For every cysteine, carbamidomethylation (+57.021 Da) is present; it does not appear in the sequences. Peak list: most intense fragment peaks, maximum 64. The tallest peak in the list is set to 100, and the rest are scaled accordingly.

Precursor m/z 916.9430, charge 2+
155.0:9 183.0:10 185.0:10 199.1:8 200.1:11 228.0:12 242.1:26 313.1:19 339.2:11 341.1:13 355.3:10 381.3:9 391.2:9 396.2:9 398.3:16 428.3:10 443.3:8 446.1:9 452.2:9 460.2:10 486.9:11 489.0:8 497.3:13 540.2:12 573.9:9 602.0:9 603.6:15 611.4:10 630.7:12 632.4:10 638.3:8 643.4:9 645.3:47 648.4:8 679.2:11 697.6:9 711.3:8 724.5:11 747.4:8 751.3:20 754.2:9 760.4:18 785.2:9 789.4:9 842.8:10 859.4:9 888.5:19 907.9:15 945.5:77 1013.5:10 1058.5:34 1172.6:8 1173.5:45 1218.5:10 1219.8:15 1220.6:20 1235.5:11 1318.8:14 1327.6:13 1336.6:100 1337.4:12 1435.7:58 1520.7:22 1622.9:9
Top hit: GVIQVYDLGQDGQGMSR(+10.01)
How sure: near certain, 99%
Alternatives: none
Mods: a heavy SILAC label on R17
Molecular formula: C70[13C]6H123N19[15N]4O27S
Theoretical neutral mass: 1831.8762 Da
Precursor mass error: -2.6 ppm
Explained intensity: 52%
Backbone bonds with an ion: 9 of 16
Source protein: Nuclear pore complex protein Nup155 (NUP155, O75694)
Position in protein: 298-314
Organism: Homo sapiens
Neutral mass: 1831.871 Da
Residues whose order the peaks leave open: G1-Q4, G9-Q10, G12-Q13, G14-S16
Explained peaks:
mz,ion
185.0,y1
242.1,a3
381.3,b4-17
398.3,b4
443.3,y4-17
460.2,y4
497.3,b5
632.4,a6
643.4,b6-17
645.3,y6
747.4,a7
760.4,y7
888.5,b8 or y8
907.9,precursor-18^2+
945.5,y9
1058.5,y10
1173.5,y11
1336.6,y12
1435.7,y13

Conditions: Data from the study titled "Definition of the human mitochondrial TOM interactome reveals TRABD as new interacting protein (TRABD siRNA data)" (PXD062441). Sample origin: Homo sapiens. Sample details: strain: HEK293 Flp-In T-REx; material: whole cell lysate; medium: SILAC DMEM high glucose with 10% dialyzed FBS; time: 72 h after siRNA transfection; silac mix: TRABD siRNA versus non-targeting siRNA. Protease used: trypsin. Instrument used: Orbitrap Ascend. Fragmentation used: HCD. Fragment masses are of low resolution, good to about 0.5 m/z.